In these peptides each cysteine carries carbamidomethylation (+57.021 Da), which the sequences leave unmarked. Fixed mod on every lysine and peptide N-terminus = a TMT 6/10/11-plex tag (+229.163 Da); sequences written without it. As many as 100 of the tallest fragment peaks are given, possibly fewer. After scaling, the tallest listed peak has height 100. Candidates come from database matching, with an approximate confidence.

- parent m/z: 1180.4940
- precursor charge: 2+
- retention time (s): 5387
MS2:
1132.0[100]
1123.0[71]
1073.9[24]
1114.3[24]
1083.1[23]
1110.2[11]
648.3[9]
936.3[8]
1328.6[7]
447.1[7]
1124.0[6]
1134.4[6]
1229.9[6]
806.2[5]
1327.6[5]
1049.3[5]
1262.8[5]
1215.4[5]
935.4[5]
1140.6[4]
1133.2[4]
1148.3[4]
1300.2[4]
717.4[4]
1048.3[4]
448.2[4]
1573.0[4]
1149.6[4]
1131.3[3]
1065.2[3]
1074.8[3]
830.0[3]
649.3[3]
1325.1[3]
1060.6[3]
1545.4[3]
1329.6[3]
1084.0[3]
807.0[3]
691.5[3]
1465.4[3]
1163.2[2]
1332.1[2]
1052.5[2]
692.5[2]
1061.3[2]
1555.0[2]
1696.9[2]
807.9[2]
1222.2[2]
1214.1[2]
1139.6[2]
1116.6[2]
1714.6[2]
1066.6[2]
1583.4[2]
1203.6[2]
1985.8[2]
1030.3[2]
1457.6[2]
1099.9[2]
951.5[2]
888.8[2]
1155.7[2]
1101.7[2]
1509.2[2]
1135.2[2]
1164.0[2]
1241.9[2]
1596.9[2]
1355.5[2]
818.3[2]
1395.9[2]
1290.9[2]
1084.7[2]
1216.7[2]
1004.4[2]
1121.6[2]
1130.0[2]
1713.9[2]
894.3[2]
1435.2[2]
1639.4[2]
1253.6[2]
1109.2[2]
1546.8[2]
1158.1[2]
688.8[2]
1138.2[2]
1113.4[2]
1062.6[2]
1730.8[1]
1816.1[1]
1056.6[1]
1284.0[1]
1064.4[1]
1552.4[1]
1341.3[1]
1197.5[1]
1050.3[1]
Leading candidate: ESSDS[Phospho]TNT[Phospho]TIEDEDAK 0.40; ESSDS[Phospho]TNTT[Phospho]IEDEDAK 0.15; ESSDST[Phospho]NT[Phospho]TIEDEDAK 0.10; ESSDS[Phospho]T[Phospho]NTTIEDEDAK 0.10
The doubt is over which residue is modified.
Marked peaks, assuming the first:
1132.0 → precursor-H3PO4++
648.3 → b(4)
447.1 → y(2)
806.2 → y(5)
1327.6 → b(10)-H3PO4
935.4 → y(6)
717.4 → b(5)-H3PO4
1048.3 → y(7)
1131.3 → y(8)-H2O
649.3 → b(4) 13C
1545.4 → y(11)
818.3 → b(6)-H3PO4

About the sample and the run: The sample comes from Mus musculus. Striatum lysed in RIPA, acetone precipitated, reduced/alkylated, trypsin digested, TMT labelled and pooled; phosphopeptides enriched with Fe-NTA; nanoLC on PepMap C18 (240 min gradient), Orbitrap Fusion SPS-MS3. Proteins were subjected to digestion with trypsin. The spectra come from Orbitrap Fusion, and fragmentation was by CID. Fragment tolerance: 0.5 m/z.